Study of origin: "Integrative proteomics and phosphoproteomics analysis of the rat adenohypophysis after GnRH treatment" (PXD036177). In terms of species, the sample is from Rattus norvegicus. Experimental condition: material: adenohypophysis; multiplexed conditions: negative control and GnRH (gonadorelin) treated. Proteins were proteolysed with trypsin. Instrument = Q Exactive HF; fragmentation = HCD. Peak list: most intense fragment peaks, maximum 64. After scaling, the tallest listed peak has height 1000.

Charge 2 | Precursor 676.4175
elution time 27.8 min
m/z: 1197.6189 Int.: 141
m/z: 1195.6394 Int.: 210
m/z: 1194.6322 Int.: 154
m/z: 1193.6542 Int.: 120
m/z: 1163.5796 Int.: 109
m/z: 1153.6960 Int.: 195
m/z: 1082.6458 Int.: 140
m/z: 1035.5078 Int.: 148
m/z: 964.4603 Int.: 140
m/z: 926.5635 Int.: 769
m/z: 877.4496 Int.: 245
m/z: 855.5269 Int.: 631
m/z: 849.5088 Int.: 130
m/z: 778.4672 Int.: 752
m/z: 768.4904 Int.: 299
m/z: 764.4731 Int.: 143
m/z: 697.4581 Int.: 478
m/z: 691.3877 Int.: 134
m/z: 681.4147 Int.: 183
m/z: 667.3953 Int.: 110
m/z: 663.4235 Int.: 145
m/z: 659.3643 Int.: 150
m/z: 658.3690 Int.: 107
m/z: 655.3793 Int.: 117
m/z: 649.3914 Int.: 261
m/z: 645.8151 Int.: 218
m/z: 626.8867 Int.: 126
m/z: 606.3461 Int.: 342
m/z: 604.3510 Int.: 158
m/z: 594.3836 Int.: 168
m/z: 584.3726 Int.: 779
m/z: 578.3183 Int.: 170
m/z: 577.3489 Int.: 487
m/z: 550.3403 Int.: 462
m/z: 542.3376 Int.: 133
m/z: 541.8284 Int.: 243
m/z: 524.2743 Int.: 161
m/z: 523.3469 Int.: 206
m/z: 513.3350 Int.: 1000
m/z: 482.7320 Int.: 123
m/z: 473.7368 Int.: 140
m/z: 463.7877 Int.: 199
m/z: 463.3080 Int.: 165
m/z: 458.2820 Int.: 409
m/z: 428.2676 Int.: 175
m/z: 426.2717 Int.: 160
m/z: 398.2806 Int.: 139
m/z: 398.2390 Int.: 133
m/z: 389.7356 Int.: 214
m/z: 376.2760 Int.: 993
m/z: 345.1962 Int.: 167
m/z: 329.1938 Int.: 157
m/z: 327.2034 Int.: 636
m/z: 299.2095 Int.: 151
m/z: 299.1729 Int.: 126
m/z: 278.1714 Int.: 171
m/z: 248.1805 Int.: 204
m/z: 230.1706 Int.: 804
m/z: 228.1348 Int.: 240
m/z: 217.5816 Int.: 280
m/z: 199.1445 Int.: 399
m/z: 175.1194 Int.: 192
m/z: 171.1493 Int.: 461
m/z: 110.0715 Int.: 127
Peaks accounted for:
376.2760: y1 +K(tmt)
513.3350: y2 +H
584.3726: y3 +A
697.4581: y4 +L
768.4904: y5 +A
855.5269: y6 +S
428.2676: y6++
926.5635: y7 +A
463.7877: y7++
1082.6458: y9 +GV
541.8284: y9++
1153.6960: y10 +A
577.3489: y10++
626.8867: y11++ +V
199.1445: b2 +VV
327.2034: b4 +AG
426.2717: b5 +V
655.3793: b8 +ASA
171.1493: a2
299.2095: a4
228.1348: int. VAG
299.1729: int. AGVA
110.0715: imm H
230.1706: cleaved tag
Best match: VVAGVASALAHK(tmt) - high, 99%
Modifications: a TMT 6/10/11-plex tag on K12
Error: +1.3 ppm
Share of listed intensity explained: 55%
Backbone bonds with an ion: 11 of 11
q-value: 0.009